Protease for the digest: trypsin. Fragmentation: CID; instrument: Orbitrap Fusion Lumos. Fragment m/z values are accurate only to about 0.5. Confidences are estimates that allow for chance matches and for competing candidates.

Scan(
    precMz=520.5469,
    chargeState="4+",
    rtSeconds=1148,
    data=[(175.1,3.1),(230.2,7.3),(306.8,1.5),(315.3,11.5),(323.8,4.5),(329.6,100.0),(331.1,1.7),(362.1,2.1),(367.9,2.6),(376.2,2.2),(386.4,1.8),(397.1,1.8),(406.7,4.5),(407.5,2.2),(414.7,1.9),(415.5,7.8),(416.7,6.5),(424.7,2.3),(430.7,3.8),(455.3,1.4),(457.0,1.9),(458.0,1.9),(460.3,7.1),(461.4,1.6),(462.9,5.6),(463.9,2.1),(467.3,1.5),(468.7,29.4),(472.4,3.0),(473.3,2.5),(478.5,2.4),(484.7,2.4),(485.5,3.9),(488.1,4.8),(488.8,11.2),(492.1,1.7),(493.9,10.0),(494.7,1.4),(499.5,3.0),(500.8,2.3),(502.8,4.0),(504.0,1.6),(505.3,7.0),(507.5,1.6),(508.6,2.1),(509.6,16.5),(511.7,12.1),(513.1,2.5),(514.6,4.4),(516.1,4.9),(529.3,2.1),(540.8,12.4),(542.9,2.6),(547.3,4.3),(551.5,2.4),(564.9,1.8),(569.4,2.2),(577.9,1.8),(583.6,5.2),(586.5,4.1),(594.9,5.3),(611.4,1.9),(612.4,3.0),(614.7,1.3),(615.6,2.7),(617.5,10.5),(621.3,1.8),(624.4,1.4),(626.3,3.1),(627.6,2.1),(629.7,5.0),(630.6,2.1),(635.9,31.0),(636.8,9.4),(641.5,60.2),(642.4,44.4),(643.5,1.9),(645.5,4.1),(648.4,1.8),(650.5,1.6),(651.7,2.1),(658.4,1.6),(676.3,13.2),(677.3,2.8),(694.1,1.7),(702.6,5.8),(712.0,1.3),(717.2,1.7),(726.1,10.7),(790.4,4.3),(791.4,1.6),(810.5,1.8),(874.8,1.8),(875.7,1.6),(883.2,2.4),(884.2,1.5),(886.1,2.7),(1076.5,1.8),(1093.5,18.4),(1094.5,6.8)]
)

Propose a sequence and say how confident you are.
[TMT6plex]-TESENTSDK[TMT6plex]PK[TMT6plex]R
P(correct): 0.99
Could also be: none

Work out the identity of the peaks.
175.1 is y1, 315.3 is y3++, 460.3 is b2, 461.4 is b2 M+1, 468.7 is y8+++, 493.9 is y4++, 511.7 is y9+++, 529.3 is b3-H2O, 540.8 is y10+++, 594.9 is y6++, 612.4 is y3-NH3, 635.9 is b11+++, 645.5 is y7++, 676.3 is b4, 677.3 is b4 M+1, 702.6 is y8++, 726.1 is b9++, 790.4 is b5, 791.4 is b5 M+1, 1093.5 is b8, 1094.5 is b8 M+1